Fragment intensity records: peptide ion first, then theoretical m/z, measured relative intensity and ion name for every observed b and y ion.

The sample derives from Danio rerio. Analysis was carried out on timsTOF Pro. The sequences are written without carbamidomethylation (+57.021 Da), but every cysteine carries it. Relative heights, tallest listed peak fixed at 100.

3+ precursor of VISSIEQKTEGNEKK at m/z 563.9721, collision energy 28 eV
213.160 4 b2
275.208 5 y2
300.192 4 b3
387.224 6 b4
404.250 6 y3
467.254 6 y8^2
518.293 1 y4
531.283 7 y9^2
558.301 2 b10^2
575.315 15 y5
586.812 6 b11^2
595.804 9 y10^2
652.346 8 y11^2
695.862 17 y12^2
704.357 5 y6
708.354 7 b13^2
739.378 100 y13^2
795.920 19 y14^2
805.405 15 y7
933.500 1 y8
1061.559 6 y9
1172.616 4 b11
1303.685 5 y11

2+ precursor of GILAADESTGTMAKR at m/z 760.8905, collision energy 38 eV
284.197 63 b3
303.214 37 y2
355.234 100 b4
374.251 47 y3
426.271 36 b5
505.292 34 y4
541.298 32 b6
606.339 44 y5
663.361 50 y6
670.341 19 b7
757.373 28 b8
764.408 37 y7
851.440 65 y8
915.442 24 b10
980.483 30 y9
1016.490 55 b11
1095.510 37 y10
1166.547 42 y11
1237.584 21 y12

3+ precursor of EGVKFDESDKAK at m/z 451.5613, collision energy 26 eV
218.150 17 y2
274.656 32 y5^2
281.155 31 b5^2
286.140 34 b3
346.245 80 y3
396.690 37 y7^2
403.190 22 b7^2
461.272 73 y4
470.225 40 y8^2
534.272 100 y9^2
548.304 73 y5
561.303 6 b5
568.267 6 b10^2
603.786 55 b11^2
612.317 26 y11^2
676.330 32 b6
677.346 7 y6
792.373 24 y7
805.373 16 b7
892.405 15 b8
939.442 14 y8
1007.432 6 b9

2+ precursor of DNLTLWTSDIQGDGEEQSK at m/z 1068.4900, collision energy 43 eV
343.161 87 b3
362.203 75 y3
444.209 100 b4
491.246 69 y4
557.293 73 b5
620.289 67 y5
677.310 69 y6
743.372 50 b6
792.337 81 y7
844.420 67 b7
849.358 71 y8
931.452 19 b8
977.417 25 y9
1046.479 17 b9
1090.501 79 y10
1159.563 38 b10
1205.528 17 y11
1287.622 83 b11
1292.560 48 y12
1393.608 38 y13
1579.687 50 y14

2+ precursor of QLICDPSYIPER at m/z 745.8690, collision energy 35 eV
242.150 55 b2
304.162 21 y2
355.234 50 b3
401.214 100 y3
514.298 10 y4
515.265 7 b4
630.292 24 b5
677.362 8 y5
764.394 23 y6
861.446 69 y7
976.473 14 y8
977.440 14 b8
1136.504 37 y9
1249.588 18 y10

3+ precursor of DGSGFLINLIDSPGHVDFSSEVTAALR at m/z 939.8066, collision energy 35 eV
317.109 97 b4
359.240 100 y3
464.178 14 b5
531.325 31 y5
577.262 47 b6
630.393 12 y6
647.836 41 y12^2
690.346 65 b7
716.365 13 y13^2
759.436 12 y7
793.402 73 y15^2
804.389 46 b8
811.912 13 b16^2
836.918 26 y16^2
846.468 62 y8
894.432 69 y17^2
917.473 53 b9
933.500 64 y9
942.960 15 b18^2
950.974 21 y18^2
986.476 36 b19^2
1007.516 13 y19^2
1030.557 59 b10
1064.537 76 y20^2
1080.568 13 y10
1121.079 60 y21^2
1177.621 68 y22^2
1194.571 41 b23^2
1195.595 13 y11
1232.616 26 b12
1251.155 29 y23^2
1279.666 47 y24^2
1294.664 36 y12

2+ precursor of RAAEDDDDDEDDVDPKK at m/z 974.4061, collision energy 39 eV
372.261 100 y3
428.225 25 b4
487.287 26 y4
543.252 29 b5
586.356 24 y5
658.279 22 b6
701.383 34 y6
888.333 38 b8
1132.402 12 b10
1175.506 10 y10

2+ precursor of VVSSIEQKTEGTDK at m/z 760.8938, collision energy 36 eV
199.144 35 b2
262.140 33 y2
286.176 75 b3
363.187 9 y3
373.208 56 b4
420.209 45 y4
486.292 42 b5
549.251 43 y5
615.335 100 b6
650.299 94 y6
743.393 35 b7
778.394 40 y7
871.488 19 b8
906.453 38 y8
972.536 10 b9
1035.495 66 y9
1101.579 19 b10
1148.579 15 y10
1235.611 22 y11
1322.643 9 y12

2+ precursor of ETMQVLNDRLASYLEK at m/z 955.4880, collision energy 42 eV
276.155 62 y2
389.239 100 y3
552.303 35 y4
639.335 73 y5
702.349 29 b6
710.372 31 y6
816.392 27 b7
823.456 57 y7
931.419 6 b8
979.557 43 y8
1087.520 7 b9
1094.584 14 y9
1200.604 7 b10
1208.627 30 y10
1271.641 48 b11
1321.711 7 y11
1358.673 25 b12
1634.821 17 b14

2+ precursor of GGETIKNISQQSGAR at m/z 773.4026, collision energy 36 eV
244.093 21 b3
303.178 8 y3
345.140 100 b4
390.210 28 y4
458.225 13 b5
518.268 18 y5
586.320 39 b6
646.327 43 y6
700.362 20 b7
733.359 80 y7
813.446 61 b8
846.443 32 y8
900.479 41 b9
960.486 73 y9
1028.537 17 b10
1088.581 43 y10
1201.665 17 y11
1243.628 45 b12
1302.712 12 y12

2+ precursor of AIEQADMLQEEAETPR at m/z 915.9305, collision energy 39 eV
272.172 57 y2
314.171 98 b3
373.219 33 y3
442.230 20 b4
502.262 20 y4
513.267 84 b5
573.299 85 y5
628.294 100 b6
702.342 57 y6
759.334 16 b7
831.384 51 y7
872.418 64 b8
959.443 84 y8
1000.477 74 b9
1072.527 15 y9
1203.567 41 y10